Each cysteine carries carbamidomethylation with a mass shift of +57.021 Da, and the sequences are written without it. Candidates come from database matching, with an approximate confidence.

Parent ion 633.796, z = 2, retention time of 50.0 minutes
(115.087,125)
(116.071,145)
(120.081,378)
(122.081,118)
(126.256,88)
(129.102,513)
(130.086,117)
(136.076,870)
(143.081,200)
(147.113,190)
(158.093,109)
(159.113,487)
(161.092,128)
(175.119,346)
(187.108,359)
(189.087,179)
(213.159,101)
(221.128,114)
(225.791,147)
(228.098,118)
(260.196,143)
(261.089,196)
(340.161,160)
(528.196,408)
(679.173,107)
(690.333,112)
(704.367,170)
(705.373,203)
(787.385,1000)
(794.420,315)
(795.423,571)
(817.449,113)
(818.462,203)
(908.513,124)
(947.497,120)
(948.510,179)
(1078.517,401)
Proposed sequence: STGSFPGEEDLK - 90%
Monoisotopic mass: 1265.5776 Da
Share of listed intensity explained: 39%
Bond coverage: 5 of 11
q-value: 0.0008
Organism: Solanum lycopersicum
Precursor neutral mass: 1265.577 Da
Order not shown by the fragments: S1-T2, G3-F5, G7-D10
Fragment assignments:
(115.087,125) (none)
(116.071,145) (none)
(120.081,378) (immonium F)
(122.081,118) (none)
(126.256,88) (none)
(129.102,513) (y1-H2O)
(130.086,117) (y1-NH3)
(136.076,870) (none)
(143.081,200) (none)
(147.113,190) (y1)
(158.093,109) (none)
(159.113,487) (none)
(161.092,128) (a2)
(175.119,346) (none)
(187.108,359) (none)
(189.087,179) (b2)
(213.159,101) (none)
(221.128,114) (none)
(225.791,147) (none)
(228.098,118) (b3-H2O)
(260.196,143) (y2)
(261.089,196) (none)
(340.161,160) (none)
(528.196,408) (PGEED internal)
(679.173,107) (none)
(690.333,112) (y6)
(704.367,170) (none)
(705.373,203) (none)
(787.385,1000) (y7)
(794.420,315) (none)
(795.423,571) (none)
(817.449,113) (none)
(818.462,203) (none)
(908.513,124) (none)
(947.497,120) (none)
(948.510,179) (none)
(1078.517,401) (y10)

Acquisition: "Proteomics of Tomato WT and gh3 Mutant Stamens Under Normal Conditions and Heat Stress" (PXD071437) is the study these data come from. Source organism: Solanum lycopersicum. Sample details: strain: Micro-Tom; material: stamens from 10 mm floral buds. Enzymatic digestion was performed using trypsin. Instrument | Q Exactive.